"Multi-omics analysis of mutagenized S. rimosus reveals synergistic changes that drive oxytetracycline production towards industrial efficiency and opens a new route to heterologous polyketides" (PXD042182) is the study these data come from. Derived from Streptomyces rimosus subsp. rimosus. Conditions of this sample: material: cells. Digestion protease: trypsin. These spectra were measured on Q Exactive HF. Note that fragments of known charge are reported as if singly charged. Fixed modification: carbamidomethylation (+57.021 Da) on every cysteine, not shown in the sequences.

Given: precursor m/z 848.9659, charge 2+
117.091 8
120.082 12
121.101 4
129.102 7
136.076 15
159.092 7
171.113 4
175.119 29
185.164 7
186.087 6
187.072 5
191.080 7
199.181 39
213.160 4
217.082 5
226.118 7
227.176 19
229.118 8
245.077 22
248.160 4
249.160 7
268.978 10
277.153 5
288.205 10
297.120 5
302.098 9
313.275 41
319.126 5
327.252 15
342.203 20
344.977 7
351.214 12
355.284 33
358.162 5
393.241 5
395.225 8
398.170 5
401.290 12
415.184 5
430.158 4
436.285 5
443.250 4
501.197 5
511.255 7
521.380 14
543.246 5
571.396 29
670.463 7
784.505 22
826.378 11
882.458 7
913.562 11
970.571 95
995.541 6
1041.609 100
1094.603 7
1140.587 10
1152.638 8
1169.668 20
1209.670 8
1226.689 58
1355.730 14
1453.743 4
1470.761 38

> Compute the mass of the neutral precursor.
The calculation (m/z − 1.00728) × 2 returns 1695.917 Da.

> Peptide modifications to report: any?
The answer is no.

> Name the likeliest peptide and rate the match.
LLDEGQAGENVGLLLR
Posterior probability: 0.99
Close rivals: none found

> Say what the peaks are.
175.119  y1
288.205  y2
401.290  y3
571.396  y5
670.463  y6
784.505  y7
970.571  y9
1041.609  y10
1169.668  y11
1226.689  y12
1355.730  y13
1470.761  y14
227.176  b2
342.203  b3
1152.638  y11-NH3
1209.670  y12-NH3
1453.743  y14-NH3
199.181  a2
171.113  int GL
186.087  int GQ
187.072  int EG
217.082  int DE-CO
229.118  int LD
245.077  int DE
302.098  int DEG
358.162  int LDE
415.184  int LDEG
430.158  int DEGQ

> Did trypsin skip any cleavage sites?
No missed sites.